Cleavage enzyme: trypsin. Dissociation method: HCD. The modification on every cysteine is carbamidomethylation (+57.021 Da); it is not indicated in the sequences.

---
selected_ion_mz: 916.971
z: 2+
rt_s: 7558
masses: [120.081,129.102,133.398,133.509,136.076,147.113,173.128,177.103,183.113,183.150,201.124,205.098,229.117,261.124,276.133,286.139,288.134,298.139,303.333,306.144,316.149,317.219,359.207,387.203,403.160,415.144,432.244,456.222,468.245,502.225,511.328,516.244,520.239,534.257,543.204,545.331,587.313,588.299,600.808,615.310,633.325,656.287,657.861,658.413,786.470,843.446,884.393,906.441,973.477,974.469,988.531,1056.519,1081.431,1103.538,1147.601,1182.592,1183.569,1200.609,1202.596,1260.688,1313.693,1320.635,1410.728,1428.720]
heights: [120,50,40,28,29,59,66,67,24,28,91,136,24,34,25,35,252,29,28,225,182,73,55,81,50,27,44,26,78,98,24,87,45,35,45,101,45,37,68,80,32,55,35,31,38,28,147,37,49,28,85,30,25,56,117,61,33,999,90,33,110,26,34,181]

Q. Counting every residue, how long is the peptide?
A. 17 residues.

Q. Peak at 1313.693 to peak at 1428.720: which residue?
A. Gap: 115.027 | Match: aspartate (D) | Residue mass: 115.027

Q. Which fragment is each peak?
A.
y1: 147.113
y3: 317.219
y4: 432.244
y5: 545.331
y6: 658.413
y7: 786.470
y9: 988.531
y11: 1200.609
y11^2: 600.808
y12: 1313.693
y13: 1428.720
b2: 205.098
b3: 306.144
b5: 520.239
b6: 633.325
y1-H2O: 129.102
y11-H2O: 1182.592
b3-H2O: 288.134
b4-H2O: 387.203
b5-H2O: 502.225
b6-H2O: 615.310
a2: 177.103
internal TV-CO: 173.128
internal TV-H2O: 183.113
internal TV: 201.124
internal DL: 229.117
internal LDG: 286.139
internal TVD-H2O: 298.139
internal TVD: 316.149
internal PDSD: 415.144
internal PDSDQ: 543.204
internal PDSDQI: 656.287
F immonium: 120.081

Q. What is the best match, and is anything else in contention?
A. GFTVDLPDSDQILDGLK, probability 99%